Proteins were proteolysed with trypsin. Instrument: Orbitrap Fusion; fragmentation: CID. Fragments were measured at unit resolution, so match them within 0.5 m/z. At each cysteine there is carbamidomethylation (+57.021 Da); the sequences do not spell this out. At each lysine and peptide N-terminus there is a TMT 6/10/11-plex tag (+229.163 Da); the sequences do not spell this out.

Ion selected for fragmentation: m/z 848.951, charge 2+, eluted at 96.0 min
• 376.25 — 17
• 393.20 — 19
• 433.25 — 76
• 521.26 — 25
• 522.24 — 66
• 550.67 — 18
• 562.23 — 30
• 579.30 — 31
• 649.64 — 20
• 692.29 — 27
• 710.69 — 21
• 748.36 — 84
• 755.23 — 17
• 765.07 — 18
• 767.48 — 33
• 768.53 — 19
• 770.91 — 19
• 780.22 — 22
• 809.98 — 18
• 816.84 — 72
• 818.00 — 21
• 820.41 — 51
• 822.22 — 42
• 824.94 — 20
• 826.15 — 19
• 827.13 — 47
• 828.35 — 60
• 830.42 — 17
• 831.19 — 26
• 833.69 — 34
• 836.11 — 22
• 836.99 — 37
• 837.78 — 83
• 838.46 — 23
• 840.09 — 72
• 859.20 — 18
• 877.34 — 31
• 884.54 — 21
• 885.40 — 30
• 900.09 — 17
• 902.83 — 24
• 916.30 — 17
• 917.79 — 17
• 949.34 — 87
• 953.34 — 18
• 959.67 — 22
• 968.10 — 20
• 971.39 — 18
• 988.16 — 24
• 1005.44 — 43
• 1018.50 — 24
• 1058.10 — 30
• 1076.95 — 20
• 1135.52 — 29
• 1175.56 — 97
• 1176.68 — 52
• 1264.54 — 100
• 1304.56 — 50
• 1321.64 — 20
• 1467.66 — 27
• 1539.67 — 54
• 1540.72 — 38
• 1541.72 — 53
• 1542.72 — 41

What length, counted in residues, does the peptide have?
The peptide has 10 residues.

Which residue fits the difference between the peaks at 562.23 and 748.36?
The gap amounts to 186.13; the matching residue is tryptophan (W) at residue mass 186.08.

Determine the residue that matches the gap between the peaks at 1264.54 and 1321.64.
The peaks are 57.10 apart, matching glycine (G) with residue mass 57.02.

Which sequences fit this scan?
YEGLQEWEGK
Confidence: near certain

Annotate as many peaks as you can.
376.25 → y1+
433.25 → y2+
562.23 → y3+
748.36 → y4+
877.34 → y5+
1005.44 → y6+
1175.56 → y8+
1304.56 → y9+
393.20 → b1+
522.24 → b2+
579.30 → b3+
692.29 → b4+
820.41 → b5+
949.34 → b6+
1135.52 → b7+
1264.54 → b8+
1321.64 → b9+
840.09 → parent-H2O++
1176.68 → y8+ iso1

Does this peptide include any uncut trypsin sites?
It has none.

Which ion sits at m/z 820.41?
Assignment for m/z 820.41: b5+, i.e. the first 5 residues (YEGLQ), charge 1+.

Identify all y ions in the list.
y1, y2, y3, y4, y5, y6, y8 and y9.